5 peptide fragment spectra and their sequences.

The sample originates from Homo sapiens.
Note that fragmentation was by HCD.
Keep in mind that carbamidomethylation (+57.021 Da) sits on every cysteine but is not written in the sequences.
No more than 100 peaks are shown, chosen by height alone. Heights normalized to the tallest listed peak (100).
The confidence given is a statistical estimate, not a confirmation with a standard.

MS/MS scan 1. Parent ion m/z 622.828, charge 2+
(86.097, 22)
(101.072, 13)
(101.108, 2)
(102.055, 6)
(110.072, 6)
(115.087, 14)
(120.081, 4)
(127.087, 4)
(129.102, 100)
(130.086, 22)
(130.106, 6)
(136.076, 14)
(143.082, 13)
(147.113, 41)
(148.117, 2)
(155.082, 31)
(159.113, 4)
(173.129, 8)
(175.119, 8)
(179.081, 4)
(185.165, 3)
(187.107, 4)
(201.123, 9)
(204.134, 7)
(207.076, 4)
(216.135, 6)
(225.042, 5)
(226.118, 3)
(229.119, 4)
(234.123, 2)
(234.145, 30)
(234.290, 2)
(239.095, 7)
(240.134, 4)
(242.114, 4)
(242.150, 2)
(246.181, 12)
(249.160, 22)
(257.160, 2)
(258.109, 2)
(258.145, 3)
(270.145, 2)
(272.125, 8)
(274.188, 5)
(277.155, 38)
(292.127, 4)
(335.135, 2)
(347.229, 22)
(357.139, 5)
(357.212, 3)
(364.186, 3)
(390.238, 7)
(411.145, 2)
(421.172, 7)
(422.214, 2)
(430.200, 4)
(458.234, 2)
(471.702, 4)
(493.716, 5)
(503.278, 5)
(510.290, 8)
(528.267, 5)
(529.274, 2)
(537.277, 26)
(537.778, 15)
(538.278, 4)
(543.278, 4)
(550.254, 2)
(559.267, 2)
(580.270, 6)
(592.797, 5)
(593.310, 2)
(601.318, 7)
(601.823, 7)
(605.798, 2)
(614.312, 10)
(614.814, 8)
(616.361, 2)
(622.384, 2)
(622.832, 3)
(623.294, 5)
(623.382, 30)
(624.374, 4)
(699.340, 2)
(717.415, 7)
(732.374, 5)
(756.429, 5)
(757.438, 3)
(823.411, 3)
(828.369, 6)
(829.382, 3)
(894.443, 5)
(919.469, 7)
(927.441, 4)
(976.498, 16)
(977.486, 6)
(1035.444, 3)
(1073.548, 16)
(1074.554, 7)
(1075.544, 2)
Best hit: (+43.01)-KPGSDTLQEVK
How sure: 98%
Alternatives: none
Theoretical neutral mass: 1243.6408 Da; Matched intensity: 43%; Cleavages seen: 8 of 10; Stretches of unproven order: S4-D5, Q8-E9
Annotated peaks: y1 = 147.11, y2 = 246.18, y4 = 503.28, y5 = 616.36, y6 = 717.42, y8 = 919.47, y9 = 976.50, y10 = 1073.55, y10²⁺ = 537.28, y1-H2O = 129.10, y1-NH3 = 130.09, y3-H2O = 357.21, y10-H2O²⁺ = 528.27, parent-NH3²⁺ = 614.31, PGS internal = 242.11, PGSD internal = 357.14, Imm-L/I = 86.10, Imm-Q = 101.07, Imm-K = 101.11, Imm-E = 102.06, y1-H2O 13C = 130.11, y1 13C = 148.12, y10²⁺ 13C = 537.78, y10²⁺ 13C2 = 538.28, parent-NH3²⁺ 13C = 614.81, y10 13C = 1074.55

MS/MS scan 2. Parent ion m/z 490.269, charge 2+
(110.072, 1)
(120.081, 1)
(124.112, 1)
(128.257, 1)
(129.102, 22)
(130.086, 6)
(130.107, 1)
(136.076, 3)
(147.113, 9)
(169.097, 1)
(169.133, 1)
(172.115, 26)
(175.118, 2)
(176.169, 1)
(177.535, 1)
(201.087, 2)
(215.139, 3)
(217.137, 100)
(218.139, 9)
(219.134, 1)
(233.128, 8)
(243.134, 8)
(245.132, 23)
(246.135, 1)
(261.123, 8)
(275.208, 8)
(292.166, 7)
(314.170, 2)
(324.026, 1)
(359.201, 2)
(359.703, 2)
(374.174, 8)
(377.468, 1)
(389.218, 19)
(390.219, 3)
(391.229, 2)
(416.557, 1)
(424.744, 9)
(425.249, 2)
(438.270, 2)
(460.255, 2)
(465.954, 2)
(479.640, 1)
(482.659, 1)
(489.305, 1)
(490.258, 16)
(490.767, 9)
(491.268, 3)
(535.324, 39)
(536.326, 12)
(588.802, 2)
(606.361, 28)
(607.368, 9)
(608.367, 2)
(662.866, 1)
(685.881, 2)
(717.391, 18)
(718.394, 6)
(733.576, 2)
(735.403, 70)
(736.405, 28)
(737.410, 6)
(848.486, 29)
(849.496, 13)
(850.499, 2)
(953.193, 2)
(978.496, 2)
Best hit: MLEAPYKK
How sure: 99%
Alternatives: none
Theoretical neutral mass: 978.5208 Da; Matched intensity: 86%; Cleavages seen: 7 of 7; Stretches of unproven order: none
Annotated peaks: y1 = 147.11, y2 = 275.21, y3 = 438.27, y4 = 535.32, y5 = 606.36, y6 = 735.40, y7 = 848.49, y7²⁺ = 424.74, b2 = 245.13, b3 = 374.17, y1-H2O = 129.10, y1-NH3 = 130.09, y6-H2O = 717.39, y6-H2O²⁺ = 359.20, a2 = 217.14, AP internal = 169.10, EA internal = 201.09, LE-CO internal = 215.14, PY-CO internal = 233.13, LE internal = 243.13, PY internal = 261.12, YK internal = 292.17, LEA internal = 314.17, PYK internal = 389.22, APYK internal = 460.26, Imm-Y = 136.08, y1-H2O 13C = 130.11, a2 13C = 218.14, b2 13C = 246.14, y6-H2O²⁺ 13C = 359.70, PYK internal 13C = 390.22, y7²⁺ 13C = 425.25, y4 13C = 536.33, y5 13C = 607.37, y5 13C2 = 608.37, y6-H2O 13C = 718.39, y6 13C = 736.41, y6 13C2 = 737.41, y7 13C = 849.50, y7 13C2 = 850.50

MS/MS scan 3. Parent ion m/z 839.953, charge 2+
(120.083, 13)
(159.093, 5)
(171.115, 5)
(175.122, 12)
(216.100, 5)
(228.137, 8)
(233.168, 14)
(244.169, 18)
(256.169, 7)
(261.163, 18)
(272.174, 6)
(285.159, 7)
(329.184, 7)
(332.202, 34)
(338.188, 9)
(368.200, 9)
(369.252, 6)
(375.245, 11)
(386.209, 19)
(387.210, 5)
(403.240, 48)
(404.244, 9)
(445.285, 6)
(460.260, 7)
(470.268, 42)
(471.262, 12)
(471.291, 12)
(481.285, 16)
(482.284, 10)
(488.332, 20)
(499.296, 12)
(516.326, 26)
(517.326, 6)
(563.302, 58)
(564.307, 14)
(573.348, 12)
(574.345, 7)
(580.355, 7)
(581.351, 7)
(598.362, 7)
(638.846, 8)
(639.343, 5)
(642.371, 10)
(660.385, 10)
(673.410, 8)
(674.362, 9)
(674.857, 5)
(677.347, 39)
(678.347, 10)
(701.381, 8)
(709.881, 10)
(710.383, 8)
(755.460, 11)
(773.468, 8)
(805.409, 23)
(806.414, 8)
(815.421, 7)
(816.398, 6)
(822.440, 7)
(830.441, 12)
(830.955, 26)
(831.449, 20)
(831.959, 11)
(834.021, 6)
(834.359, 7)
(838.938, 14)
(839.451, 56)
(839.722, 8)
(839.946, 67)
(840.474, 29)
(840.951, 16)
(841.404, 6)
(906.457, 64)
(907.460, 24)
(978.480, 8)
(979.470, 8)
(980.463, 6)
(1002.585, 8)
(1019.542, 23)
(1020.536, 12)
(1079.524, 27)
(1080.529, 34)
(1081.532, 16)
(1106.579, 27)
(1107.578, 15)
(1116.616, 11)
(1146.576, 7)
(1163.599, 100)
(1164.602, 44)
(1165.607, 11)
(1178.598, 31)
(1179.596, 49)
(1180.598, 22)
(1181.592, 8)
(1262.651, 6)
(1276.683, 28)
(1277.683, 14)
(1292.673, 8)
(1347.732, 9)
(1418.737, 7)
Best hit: FLAALGSLTQNPQYR
How sure: 99%
Alternatives: none
Theoretical neutral mass: 1677.8839 Da; Matched intensity: 54%; Cleavages seen: 12 of 14; Stretches of unproven order: F1-L2, P12-Q13
Annotated peaks: y1 = 175.12, y2 = 338.19, y4 = 563.30, y5 = 677.35, y6 = 805.41, y7 = 906.46, y8 = 1019.54, y9 = 1106.58, y10 = 1163.60, y11 = 1276.68, y11²⁺ = 638.85, y12 = 1347.73, y12²⁺ = 674.36, y13²⁺ = 709.88, b2 = 261.16, b3 = 332.20, b4 = 403.24, b5 = 516.33, b6 = 573.35, b7 = 660.39, b8 = 773.47, b10 = 1002.59, b11 = 1116.62, y10-NH3 = 1146.58, b7-H2O = 642.37, b8-H2O = 755.46, a2 = 233.17, a4 = 375.25, a5 = 488.33, parent-H2O²⁺ = 830.96, LG internal = 171.12, LAA internal = 256.17, ALGS internal = 329.18, LAAL internal = 369.25, Imm-F = 120.08, b4 13C = 404.24, b5 13C = 517.33, y4 13C = 564.31, y11²⁺ 13C = 639.34, y5 13C = 678.35, y13²⁺ 13C = 710.38, y6 13C = 806.41, y7 13C = 907.46, y9 13C = 1107.58, y10 13C = 1164.60, y10 13C2 = 1165.61, y11 13C = 1277.68

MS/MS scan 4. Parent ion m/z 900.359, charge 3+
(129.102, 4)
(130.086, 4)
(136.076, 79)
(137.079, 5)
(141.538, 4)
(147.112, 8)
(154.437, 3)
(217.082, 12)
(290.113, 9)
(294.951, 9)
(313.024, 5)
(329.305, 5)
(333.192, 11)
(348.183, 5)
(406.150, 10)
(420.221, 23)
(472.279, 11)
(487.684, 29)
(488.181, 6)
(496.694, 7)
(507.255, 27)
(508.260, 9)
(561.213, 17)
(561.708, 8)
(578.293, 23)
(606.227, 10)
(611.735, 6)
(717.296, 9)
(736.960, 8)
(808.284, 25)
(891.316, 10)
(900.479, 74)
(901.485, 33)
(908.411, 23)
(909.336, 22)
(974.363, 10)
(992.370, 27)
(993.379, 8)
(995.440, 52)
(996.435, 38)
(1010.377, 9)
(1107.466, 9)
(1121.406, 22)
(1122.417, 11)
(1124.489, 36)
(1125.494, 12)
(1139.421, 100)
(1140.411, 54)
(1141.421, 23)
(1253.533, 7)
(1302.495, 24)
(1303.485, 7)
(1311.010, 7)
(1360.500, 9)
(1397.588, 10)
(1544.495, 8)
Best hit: (-17.03)-QNQHDSDTTEYGSEESNSEASSWK
How sure: 99%
Alternatives: none
Theoretical neutral mass: 2698.0539 Da; Matched intensity: 67%; Cleavages seen: 15 of 23; Stretches of unproven order: Q1-D5, S6-D7, G12-S13, N17-E19
Annotated peaks: y1 = 147.11, y2 = 333.19, y3 = 420.22, y4 = 507.26, y5 = 578.29, y8 = 908.41, y9 = 995.44, y10 = 1124.49, y11 = 1253.53, y13 = 1397.59, b5 = 606.23, b7 = 808.28, b8 = 909.34, b9 = 1010.38, b10 = 1139.42, b11 = 1302.50, y1-H2O = 129.10, y1-NH3 = 130.09, y10-NH3 = 1107.47, b8-H2O = 891.32, b9-H2O = 992.37, b9-H2O²⁺ = 496.69, b10-H2O = 1121.41, b10-H2O²⁺ = 561.21, b10-NH3²⁺ = 561.71, DT internal = 217.08, Imm-Y = 136.08, Imm-Y 13C = 137.08, y4 13C = 508.26, b9-H2O 13C = 993.38, y9 13C = 996.44, b10-H2O 13C = 1122.42, y10 13C = 1125.49

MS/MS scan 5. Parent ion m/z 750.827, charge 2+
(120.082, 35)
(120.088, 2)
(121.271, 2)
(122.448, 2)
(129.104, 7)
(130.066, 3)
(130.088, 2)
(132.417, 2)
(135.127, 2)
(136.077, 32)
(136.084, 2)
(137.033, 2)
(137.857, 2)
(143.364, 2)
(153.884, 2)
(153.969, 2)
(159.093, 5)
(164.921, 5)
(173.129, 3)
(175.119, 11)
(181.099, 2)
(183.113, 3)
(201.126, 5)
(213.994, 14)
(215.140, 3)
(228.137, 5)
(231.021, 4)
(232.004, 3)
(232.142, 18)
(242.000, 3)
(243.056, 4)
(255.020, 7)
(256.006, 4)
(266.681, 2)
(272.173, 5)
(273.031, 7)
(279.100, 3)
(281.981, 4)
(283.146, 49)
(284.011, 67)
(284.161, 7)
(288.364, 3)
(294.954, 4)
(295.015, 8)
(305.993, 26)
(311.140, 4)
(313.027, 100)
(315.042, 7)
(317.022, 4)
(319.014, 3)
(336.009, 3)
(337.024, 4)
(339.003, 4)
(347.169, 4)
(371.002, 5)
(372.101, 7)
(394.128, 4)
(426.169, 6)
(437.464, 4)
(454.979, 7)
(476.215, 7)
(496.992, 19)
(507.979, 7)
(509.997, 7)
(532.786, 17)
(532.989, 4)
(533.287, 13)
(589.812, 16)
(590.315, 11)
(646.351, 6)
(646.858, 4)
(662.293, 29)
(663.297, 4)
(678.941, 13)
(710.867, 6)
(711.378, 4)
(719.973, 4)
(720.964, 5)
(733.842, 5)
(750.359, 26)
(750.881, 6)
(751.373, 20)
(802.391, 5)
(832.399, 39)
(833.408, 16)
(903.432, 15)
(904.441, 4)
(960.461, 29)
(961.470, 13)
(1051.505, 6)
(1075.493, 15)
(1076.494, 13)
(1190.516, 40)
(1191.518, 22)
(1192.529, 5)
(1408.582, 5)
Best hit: FYDDGAGLWEDGR
How sure: 99%
Alternatives: none
Theoretical neutral mass: 1499.6317 Da; Matched intensity: 42%; Cleavages seen: 10 of 12; Stretches of unproven order: F1-Y2, G7-L8
Annotated peaks: y1 = 175.12, y2 = 232.14, y3 = 347.17, y4 = 476.22, y5 = 662.29, y7 = 832.40, y8 = 903.43, y9 = 960.46, y10 = 1075.49, y11 = 1190.52, b2 = 311.14, b3 = 426.17, a2 = 283.15, YDD internal = 394.13, Imm-F = 120.08, Imm-Y = 136.08, Imm-W = 159.09, y5 13C = 663.30, y7 13C = 833.41, y8 13C = 904.44, y9 13C = 961.47, y10 13C = 1076.49, y11 13C = 1191.52, y11 13C2 = 1192.53